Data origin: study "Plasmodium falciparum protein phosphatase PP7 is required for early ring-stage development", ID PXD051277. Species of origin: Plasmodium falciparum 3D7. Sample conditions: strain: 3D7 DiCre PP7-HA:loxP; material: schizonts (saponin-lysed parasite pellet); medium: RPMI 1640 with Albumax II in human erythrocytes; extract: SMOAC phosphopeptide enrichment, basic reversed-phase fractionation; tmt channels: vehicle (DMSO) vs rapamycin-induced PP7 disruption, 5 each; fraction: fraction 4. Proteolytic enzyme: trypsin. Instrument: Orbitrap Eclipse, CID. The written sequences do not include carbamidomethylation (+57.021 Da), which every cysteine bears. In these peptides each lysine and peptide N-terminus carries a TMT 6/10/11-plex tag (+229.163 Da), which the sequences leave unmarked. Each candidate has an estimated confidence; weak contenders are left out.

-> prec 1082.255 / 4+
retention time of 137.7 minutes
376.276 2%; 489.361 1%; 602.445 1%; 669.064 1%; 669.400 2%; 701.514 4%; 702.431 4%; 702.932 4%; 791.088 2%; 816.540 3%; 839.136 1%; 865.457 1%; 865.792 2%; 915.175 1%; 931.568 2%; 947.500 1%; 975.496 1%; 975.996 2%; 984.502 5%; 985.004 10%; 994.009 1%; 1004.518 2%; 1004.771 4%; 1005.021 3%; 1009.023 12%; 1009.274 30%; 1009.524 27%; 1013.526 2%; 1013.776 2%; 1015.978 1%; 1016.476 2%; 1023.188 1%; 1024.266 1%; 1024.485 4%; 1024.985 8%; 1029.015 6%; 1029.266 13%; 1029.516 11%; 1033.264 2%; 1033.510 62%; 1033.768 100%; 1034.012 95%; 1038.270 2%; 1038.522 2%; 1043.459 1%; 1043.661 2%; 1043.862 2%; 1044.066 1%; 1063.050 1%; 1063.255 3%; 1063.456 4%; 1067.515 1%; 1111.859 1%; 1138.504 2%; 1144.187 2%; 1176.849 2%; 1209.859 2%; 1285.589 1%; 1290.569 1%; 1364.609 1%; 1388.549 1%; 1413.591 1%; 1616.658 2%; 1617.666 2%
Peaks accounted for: y8++ isotope (702.932), y4 (701.514), y8++ (702.431), y5 (816.540), b11 isotope (1617.666), y11+++ isotope (669.400), y6 (931.568), y1 (376.276), b11 (1616.658), y2 (489.361), y3 (602.445), b9 (1388.549), y11+++ (669.064), y25+++ (1290.569)
Potential peptides: {"LNEFES[+79.9663]DEDIDELS[+79.9663]ES[+79.9663]KEDKDDDVLIK": 0.75, "none of these": 0.25}
Measured neutral mass: 4324.991 Da